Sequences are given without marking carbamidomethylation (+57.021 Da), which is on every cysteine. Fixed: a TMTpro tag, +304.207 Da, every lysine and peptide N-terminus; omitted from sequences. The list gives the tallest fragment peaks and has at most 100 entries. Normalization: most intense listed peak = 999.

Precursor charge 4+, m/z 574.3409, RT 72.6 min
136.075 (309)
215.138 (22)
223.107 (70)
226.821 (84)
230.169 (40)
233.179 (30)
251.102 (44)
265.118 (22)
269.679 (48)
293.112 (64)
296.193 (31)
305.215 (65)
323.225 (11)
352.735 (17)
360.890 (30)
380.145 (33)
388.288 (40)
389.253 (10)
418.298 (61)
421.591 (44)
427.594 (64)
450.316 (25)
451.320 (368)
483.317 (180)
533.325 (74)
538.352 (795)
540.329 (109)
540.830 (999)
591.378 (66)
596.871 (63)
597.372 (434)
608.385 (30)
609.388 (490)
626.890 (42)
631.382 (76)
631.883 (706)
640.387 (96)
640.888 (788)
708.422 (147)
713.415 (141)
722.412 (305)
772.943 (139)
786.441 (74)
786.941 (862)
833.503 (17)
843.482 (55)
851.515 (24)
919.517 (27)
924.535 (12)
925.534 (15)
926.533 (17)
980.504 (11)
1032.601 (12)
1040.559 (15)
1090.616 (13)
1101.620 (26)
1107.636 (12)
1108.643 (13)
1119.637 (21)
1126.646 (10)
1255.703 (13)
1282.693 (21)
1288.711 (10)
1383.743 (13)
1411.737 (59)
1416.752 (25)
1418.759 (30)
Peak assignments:
| m/z | ion |
|---|---|
| 136.075 | imm. Y |
| 223.107 | internal-SY-CO |
| 251.102 | internal-SY |
| 265.118 | internal-YE-CO |
| 269.679 | y2++ |
| 293.112 | internal-YE |
| 296.193 | y3-H2O++ |
| 305.215 | intact tag |
| 352.735 | y4-H2O++ |
| 380.145 | internal-SYE |
| 418.298 | b1 |
| 451.320 | y1 |
| 483.317 | b3++ |
| 533.325 | b2 |
| 538.352 | y2 |
| 540.830 | b4++ |
| 591.378 | y3-H2O |
| 597.372 | b5++ |
| 609.388 | y3 |
| 631.883 | b6-H2O++ |
| 640.888 | b6++ |
| 713.415 | b7-H2O++ |
| 786.941 | b8++ |
| 833.503 | y5-H2O |
| 843.482 | b9++ |
| 851.515 | y5 |
Interpretation: LDKDISYELASK
Confidence: confident
Close rivals: none
Modified residues: only the fixed ones
Monoisotopic mass: 2293.3351 Da
Mass error: -0.3 ppm
Share of listed intensity explained: 78%

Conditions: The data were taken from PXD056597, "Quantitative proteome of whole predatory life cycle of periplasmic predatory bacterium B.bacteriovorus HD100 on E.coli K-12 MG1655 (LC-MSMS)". The sample was taken from Bdellovibrio bacteriovorus HD100. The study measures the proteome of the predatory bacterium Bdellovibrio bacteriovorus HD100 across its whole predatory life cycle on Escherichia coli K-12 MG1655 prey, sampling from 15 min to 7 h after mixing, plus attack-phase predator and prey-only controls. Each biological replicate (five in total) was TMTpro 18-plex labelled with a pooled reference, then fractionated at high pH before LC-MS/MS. Conditions of this sample: strain: HD100 and K-12 MG1655; material: cell pellet; genotype: wild type; medium: Ca/HEPES buffer. Peptides were produced with trypsin as the protease. The instrument was Orbitrap Fusion Lumos.